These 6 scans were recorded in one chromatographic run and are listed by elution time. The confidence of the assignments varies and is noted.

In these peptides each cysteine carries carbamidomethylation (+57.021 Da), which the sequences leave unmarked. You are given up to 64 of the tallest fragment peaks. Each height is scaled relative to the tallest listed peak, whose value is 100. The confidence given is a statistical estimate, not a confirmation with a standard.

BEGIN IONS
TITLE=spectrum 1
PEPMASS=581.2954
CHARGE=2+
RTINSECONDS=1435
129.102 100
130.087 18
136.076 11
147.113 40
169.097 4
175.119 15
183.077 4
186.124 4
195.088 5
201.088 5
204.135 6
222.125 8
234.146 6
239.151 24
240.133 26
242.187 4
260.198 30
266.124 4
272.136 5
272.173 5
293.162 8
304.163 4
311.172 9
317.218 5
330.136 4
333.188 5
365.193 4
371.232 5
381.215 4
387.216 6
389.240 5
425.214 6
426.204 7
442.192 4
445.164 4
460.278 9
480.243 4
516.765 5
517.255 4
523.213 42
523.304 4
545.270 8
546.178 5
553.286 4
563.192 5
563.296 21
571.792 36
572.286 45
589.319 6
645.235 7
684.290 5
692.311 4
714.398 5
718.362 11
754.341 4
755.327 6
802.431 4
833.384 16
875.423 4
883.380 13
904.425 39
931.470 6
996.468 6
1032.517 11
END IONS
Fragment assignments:
| m/z | ion |
|---|---|
| 147.113 | y1+ |
| 260.198 | y2+ |
| 389.240 | y3+ |
| 460.278 | y4+ |
| 589.319 | y5+ |
| 718.362 | y6+ |
| 833.384 | y7+ |
| 904.425 | y8+ |
| 1032.517 | y9+ |
| 516.765 | y9++ |
| 129.102 | y1-H2O+ |
| 130.087 | y1-NH3+ |
| 242.187 | y2-H2O+ |
| 371.232 | y3-H2O+ |
| 239.151 | b2-H2O+ |
| 240.133 | b2-NH3+ |
| 311.172 | b3-NH3+ |
| 425.214 | b4-H2O+ |
| 684.290 | b6-NH3+ |
| 754.341 | b7-H2O+ |
| 755.327 | b7-NH3+ |
| 883.380 | b8-H2O+ |
| 442.192 | b8-H2O++ |
| 996.468 | b9-H2O+ |
| 571.792 | precursor-H2O++ |
| 572.286 | precursor-NH3++ |
| 183.077 | int. EA-H2O |
| 201.088 | int. EA |
Assignment: QKADEEAELK at M+1, 99%
Elemental formula: C48H81N13O20; Matched intensity: 67%; Observed mass: 1160.576 Da (M+1 peak)

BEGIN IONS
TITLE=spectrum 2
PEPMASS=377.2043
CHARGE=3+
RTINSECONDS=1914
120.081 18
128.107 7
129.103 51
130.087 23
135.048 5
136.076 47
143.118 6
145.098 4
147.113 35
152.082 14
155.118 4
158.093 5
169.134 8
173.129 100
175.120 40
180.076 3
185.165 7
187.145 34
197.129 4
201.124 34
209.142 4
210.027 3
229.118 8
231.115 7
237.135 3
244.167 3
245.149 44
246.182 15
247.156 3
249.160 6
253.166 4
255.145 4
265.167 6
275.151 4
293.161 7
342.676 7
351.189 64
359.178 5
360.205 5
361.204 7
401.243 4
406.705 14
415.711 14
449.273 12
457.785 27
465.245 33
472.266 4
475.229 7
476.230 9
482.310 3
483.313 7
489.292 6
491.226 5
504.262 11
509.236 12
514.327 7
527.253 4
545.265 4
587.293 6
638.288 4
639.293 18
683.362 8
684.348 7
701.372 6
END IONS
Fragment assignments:
| m/z | ion |
|---|---|
| 175.120 | y1+ |
| 489.292 | y4+ |
| 245.149 | y4++ |
| 701.372 | y6+ |
| 351.189 | y6++ |
| 415.711 | y7++ |
| 465.245 | y8++ |
| 201.124 | b2+ |
| 158.093 | y1-NH3+ |
| 472.266 | y4-NH3+ |
| 587.293 | y5-NH3+ |
| 683.362 | y6-H2O+ |
| 684.348 | y6-NH3+ |
| 342.676 | y6-NH3++ |
| 406.705 | y7-H2O++ |
| 173.129 | a2+ |
| 229.118 | int. VE |
Assignment: SLVEPDGTRR, 99%
Elemental formula: C46H80N16O17; Error: +2.1 ppm; Matched intensity: 45%; Observed mass: 1128.591 Da

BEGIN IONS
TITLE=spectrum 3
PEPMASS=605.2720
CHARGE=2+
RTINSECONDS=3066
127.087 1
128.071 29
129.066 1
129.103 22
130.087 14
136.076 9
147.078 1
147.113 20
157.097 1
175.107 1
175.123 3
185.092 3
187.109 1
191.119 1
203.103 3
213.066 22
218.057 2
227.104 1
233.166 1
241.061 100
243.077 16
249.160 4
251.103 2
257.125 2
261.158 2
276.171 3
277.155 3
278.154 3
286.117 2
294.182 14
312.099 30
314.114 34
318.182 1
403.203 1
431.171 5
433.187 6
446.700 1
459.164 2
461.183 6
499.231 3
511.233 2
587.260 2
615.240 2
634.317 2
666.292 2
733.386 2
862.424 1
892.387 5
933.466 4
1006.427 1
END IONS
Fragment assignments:
| m/z | ion |
|---|---|
| 147.113 | y1+ |
| 278.154 | y2+ |
| 666.292 | y5+ |
| 892.387 | y7+ |
| 446.700 | y7++ |
| 1006.427 | y8+ |
| 203.103 | b2+ |
| 129.103 | y1-H2O+ |
| 130.087 | y1-NH3+ |
| 185.092 | b2-H2O+ |
| 175.107 | a2+ |
Assignment: TTNPESWDMK at M+1, 75%
Observed mass: 1208.529 Da (M+1 peak)

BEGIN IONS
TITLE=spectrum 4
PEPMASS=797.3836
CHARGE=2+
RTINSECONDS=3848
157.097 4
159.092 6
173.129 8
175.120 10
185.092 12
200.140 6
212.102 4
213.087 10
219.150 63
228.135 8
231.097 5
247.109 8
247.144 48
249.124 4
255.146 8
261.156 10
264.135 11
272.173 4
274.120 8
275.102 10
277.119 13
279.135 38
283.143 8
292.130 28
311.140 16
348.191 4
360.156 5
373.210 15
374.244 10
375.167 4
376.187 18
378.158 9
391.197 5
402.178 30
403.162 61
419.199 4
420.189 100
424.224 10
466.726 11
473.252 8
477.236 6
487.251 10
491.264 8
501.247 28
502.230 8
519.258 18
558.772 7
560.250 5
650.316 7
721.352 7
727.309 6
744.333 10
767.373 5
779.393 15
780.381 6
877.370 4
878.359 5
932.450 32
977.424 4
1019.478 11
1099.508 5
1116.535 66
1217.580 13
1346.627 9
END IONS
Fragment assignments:
| m/z | ion |
|---|---|
| 373.210 | y3+ |
| 487.251 | y4+ |
| 650.316 | y5+ |
| 721.352 | y6+ |
| 932.450 | y8+ |
| 466.726 | y8++ |
| 1019.478 | y9+ |
| 1116.535 | y10+ |
| 558.772 | y10++ |
| 1217.580 | y11+ |
| 1346.627 | y12+ |
| 247.144 | b2+ |
| 376.187 | b3+ |
| 477.236 | b4+ |
| 1099.508 | y10-NH3+ |
| 219.150 | a2+ |
| 348.191 | a3+ |
| 283.143 | int. PNA |
| 375.167 | int. YNP |
| 560.250 | int. PNAYN |
Assignment: VFETPSPNAYNPEK at M+1, 99%
Elemental formula: C72H105N17O24; Matched intensity: 37%; Observed mass: 1592.753 Da (M+1 peak)

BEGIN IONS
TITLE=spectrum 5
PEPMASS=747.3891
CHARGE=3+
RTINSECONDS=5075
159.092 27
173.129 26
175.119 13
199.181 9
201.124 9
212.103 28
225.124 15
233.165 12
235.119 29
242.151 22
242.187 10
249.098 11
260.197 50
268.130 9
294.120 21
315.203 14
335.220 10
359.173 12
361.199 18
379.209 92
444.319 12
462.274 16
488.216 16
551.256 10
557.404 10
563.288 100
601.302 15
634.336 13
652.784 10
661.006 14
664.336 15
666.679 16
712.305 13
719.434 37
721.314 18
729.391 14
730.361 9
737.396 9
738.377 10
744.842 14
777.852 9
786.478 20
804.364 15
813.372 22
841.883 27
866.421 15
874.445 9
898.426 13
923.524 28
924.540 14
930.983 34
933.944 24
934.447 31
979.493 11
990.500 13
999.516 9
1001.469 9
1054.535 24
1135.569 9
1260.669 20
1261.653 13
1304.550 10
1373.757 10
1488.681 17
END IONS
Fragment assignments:
| m/z | ion |
|---|---|
| 260.197 | y2+ |
| 444.319 | y4+ |
| 557.404 | y5+ |
| 786.478 | y7+ |
| 923.524 | y8+ |
| 462.274 | y8++ |
| 1260.669 | y11+ |
| 1373.757 | y12+ |
| 930.983 | y16++ |
| 999.516 | y17++ |
| 666.679 | y17+++ |
| 242.151 | b2+ |
| 379.209 | b3+ |
| 866.421 | b7+ |
| 979.493 | b8+ |
| 841.883 | b14++ |
| 898.426 | b15++ |
| 933.944 | b16++ |
| 990.500 | b17++ |
| 242.187 | y2-H2O+ |
| 1054.535 | y18-H2O++ |
| 225.124 | b2-NH3+ |
| 361.199 | b3-H2O+ |
| 1135.569 | b10-H2O+ |
| 173.129 | int. LS-CO |
| 201.124 | int. LS |
| 212.103 | int. PN |
| 235.119 | int. HP |
| 359.173 | int. PNF |
| 488.216 | int. PNFE |
| 601.302 | int. PNFEL |
| 934.447 | b16++ 13C |
Assignment: IQHPNFELSSYHNDIAILK at M+1, 99%
Elemental formula: C102H155N27O30; Matched intensity: 56%; Observed mass: 2239.145 Da (M+1 peak)

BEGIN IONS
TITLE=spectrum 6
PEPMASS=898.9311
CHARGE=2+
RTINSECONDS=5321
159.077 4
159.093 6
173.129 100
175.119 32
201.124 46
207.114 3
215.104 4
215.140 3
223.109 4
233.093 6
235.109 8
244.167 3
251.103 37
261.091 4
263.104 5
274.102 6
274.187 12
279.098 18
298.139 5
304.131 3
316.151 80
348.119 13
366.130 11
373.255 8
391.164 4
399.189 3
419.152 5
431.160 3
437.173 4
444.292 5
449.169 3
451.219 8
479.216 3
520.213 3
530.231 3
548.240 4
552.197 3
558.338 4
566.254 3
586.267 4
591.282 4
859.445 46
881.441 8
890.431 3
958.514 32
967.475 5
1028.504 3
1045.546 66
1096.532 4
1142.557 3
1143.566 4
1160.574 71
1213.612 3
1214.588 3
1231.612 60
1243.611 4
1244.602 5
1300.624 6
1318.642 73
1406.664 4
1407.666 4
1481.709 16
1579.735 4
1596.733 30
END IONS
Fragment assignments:
| m/z | ion |
|---|---|
| 175.119 | y1+ |
| 274.187 | y2+ |
| 373.255 | y3+ |
| 444.292 | y4+ |
| 558.338 | y5+ |
| 859.445 | y8+ |
| 958.514 | y9+ |
| 1045.546 | y10+ |
| 1160.574 | y11+ |
| 1231.612 | y12+ |
| 1318.642 | y13+ |
| 1481.709 | y14+ |
| 1596.733 | y15+ |
| 201.124 | b2+ |
| 316.151 | b3+ |
| 479.216 | b4+ |
| 566.254 | b5+ |
| 1142.557 | y11-H2O+ |
| 1214.588 | y12-NH3+ |
| 1300.624 | y13-H2O+ |
| 298.139 | b3-H2O+ |
| 548.240 | b5-H2O+ |
| 173.129 | a2+ |
| 451.219 | a4+ |
| 159.077 | int. SA |
| 215.104 | int. VD |
| 223.109 | int. YS-CO |
| 233.093 | int. YS-H2O |
| 251.103 | int. YS |
| 274.102 | int. SAD |
| 279.098 | int. DY |
| 348.119 | int. DYS-H2O |
| 366.130 | int. DYS |
| 1143.566 | y11-H2O+ 13C |
Assignment: TVDYSADSVN(-17.03)GFNAVVR, 70%
Observed mass: 1795.848 Da

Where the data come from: Origin (species): Bombyx mori. Experimental condition: material: whole animal; time: pupa, day 3 post-pupation; stage: pupa. Enzymatic digestion was performed using trypsin. Instrument: Orbitrap Exploris 480; fragmentation: HCD.